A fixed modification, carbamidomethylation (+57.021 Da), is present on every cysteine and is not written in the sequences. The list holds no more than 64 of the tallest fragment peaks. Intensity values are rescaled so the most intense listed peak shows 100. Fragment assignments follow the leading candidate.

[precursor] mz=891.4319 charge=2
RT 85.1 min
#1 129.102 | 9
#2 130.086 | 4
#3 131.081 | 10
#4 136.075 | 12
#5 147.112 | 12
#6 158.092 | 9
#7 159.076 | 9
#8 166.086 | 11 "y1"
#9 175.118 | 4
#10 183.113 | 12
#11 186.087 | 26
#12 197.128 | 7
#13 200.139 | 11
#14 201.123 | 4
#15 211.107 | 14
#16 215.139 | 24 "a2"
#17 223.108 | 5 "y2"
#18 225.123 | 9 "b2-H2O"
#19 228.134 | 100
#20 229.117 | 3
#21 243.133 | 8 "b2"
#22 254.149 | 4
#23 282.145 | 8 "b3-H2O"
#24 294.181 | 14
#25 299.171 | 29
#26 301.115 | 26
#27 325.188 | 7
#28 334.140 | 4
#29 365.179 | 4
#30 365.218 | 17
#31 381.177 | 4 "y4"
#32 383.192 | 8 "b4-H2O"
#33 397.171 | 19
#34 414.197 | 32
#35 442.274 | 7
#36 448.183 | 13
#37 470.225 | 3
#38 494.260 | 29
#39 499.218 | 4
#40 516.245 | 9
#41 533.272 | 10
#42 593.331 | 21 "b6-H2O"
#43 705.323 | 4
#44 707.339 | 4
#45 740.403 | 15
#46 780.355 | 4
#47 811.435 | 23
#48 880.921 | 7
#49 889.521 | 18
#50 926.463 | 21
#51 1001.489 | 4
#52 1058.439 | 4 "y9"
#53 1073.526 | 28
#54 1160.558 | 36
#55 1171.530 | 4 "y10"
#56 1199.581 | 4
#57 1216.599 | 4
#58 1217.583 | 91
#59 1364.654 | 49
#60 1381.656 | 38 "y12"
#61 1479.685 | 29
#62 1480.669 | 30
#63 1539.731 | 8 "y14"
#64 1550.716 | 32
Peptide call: EIGTPIIMHDFFTGGF
How sure: 0.90
Other candidates: nothing close
Mods: none | Molecular formula: C84H120N18O23S | Monoisotopic mass: 1780.8494 Da | Share of listed intensity explained: 15% | Backbone bonds with an ion: 7 of 15 | Species: Synechocystis sp. | Precursor neutral mass: 1780.849 Da | Specificity: one end was not made by the enzyme

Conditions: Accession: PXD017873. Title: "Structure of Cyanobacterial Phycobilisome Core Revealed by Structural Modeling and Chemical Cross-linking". The biological source of the sample is Synechocystis sp. PCC 6803 substr. GT-S. Sample conditions: treatment: BS3 chemical cross-linking. Proteolytic enzyme: trypsin. Data acquired on Q Exactive HF.